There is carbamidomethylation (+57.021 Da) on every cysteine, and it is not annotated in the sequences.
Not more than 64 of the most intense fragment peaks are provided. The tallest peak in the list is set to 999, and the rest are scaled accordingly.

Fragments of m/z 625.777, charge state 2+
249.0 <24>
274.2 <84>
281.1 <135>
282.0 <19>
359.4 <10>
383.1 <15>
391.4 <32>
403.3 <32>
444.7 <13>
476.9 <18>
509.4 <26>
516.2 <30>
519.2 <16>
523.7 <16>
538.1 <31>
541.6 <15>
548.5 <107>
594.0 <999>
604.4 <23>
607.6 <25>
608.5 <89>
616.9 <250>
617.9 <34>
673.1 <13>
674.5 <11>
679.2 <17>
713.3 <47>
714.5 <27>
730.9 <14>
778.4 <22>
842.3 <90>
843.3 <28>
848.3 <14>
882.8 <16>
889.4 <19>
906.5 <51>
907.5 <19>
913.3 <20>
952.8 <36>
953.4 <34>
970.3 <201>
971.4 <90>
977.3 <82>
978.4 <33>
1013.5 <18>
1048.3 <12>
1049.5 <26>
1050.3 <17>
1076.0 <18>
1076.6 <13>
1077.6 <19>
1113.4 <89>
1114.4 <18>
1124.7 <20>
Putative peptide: HE[Methyl]QEYM[Oxidation]EVR
Est. probability: 0.90
Next best: -
Modifications: methylation on E2 and oxidation on M6; Share of listed intensity explained: 43%; Bond coverage: 6 of 8; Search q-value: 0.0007; Organism: Homo sapiens; Measured neutral mass: 1249.539 Da
Ions assigned: 274.2 y2, 281.1 b2, 403.3 y3, 538.1 b4, 548.5 y8-18^2+, 616.9 parent-18^2+, 713.3 y5, 714.5 y5 isotope, 842.3 y6, 843.3 y6 isotope, 953.4 y7-17, 970.3 y7, 971.4 y7 isotope, 977.3 b7, 978.4 b7 isotope, 1113.4 y8, 1114.4 y8 isotope

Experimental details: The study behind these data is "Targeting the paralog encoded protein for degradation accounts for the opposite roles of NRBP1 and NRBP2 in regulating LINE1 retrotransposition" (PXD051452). The biological material was derived from Homo sapiens. CHAPS lysis, anti-NRBP1/2 or IgG immunoprecipitation on Protein G Dynabeads, 4–12% Bis-Tris gel, in-gel trypsin digestion; nanoLC C18 on LTQ Orbitrap XL (TOP5) or Orbitrap Elite (TOP25), data-dependent acquisition. Conditions of this sample: strain: MCF-7; material: cells; extract: immunoprecipitate, in-gel trypsin digest. Cleavage enzyme: trypsin. Low-resolution MS/MS; allow 0.5 m/z on fragment masses.